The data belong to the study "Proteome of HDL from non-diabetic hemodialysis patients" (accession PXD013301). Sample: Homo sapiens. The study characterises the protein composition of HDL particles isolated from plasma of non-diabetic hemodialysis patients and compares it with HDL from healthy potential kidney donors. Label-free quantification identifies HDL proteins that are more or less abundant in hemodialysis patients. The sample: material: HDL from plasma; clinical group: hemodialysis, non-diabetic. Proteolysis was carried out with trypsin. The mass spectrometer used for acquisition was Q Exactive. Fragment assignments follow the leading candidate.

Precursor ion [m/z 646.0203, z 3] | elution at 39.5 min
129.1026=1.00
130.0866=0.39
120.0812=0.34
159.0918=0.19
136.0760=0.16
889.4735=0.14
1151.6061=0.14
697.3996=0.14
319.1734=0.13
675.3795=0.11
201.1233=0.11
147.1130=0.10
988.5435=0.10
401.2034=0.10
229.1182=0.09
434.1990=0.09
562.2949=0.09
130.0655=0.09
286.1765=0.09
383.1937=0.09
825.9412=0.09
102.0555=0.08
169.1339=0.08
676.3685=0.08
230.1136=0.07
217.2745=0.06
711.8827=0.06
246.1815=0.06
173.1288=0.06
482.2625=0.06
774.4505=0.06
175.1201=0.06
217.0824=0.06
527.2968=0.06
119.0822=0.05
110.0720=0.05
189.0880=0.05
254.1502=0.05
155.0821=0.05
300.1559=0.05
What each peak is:
* 175.1201 = y1 +R
* 319.1734 = y3 +SG
* 434.1990 = y4 +D
* 562.2949 = y5 +K
* 675.3795 = y6 +L
* 774.4505 = y7 +V
* 889.4735 = y8 +D
* 988.5435 = y9 +V
* 1151.6061 = y10 +Y
* 676.3685 = y12++ +TV
* 711.8827 = y13++ +A
* 825.9412 = y15++ +DL
* 286.1765 = b2 +VK(cm)
* 401.2034 = b3 +D
* 383.1937 = b3-H2O
* 300.1559 = int. DLA
* 136.0760 = immonium Y
Matches: {"VK(cm)DLATVYVDVLKDSGR": "likely, 70%", "other": "long shot, 30%"}
Observed mass: 1935.039 Da